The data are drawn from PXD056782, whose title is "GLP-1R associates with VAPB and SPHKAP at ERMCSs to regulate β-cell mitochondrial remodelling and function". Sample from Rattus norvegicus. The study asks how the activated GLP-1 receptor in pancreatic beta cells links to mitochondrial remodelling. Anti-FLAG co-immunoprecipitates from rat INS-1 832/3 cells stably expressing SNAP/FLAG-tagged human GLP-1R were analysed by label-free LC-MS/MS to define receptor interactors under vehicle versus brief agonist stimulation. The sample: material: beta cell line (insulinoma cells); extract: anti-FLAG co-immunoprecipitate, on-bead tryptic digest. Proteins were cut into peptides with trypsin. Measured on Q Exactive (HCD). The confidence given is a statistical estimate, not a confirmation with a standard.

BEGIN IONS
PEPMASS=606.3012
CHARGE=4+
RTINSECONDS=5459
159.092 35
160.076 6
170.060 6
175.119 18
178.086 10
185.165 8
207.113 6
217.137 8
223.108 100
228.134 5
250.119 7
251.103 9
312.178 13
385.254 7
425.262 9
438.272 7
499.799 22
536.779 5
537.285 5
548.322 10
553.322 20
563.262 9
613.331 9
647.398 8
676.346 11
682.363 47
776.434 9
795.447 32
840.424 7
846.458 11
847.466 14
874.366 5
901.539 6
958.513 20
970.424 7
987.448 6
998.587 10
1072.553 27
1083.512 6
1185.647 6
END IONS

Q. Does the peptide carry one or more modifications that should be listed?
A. Nope.

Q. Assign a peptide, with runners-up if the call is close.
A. SYWEDNKNSLINYLEQIHR
Conf.: confident

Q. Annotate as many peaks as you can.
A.
mz,ion
159.092,imm(W)
175.119,y1+
223.108,a2+
228.134,IN internal
251.103,b2+
312.178,y2+
425.262,y3+
536.779,y8++
537.285,y8++ iso1
553.322,y4+
682.363,y5+
795.447,y6+
958.513,y7+
1072.553,y8+
1185.647,y9+

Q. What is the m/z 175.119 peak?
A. The signal at m/z 175.119 corresponds to y1+, namely the last residue (R), charge 1+.

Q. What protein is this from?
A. Carboxypeptidase E (Cpe, P15087), residues 356 to 374.

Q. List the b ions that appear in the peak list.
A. b2.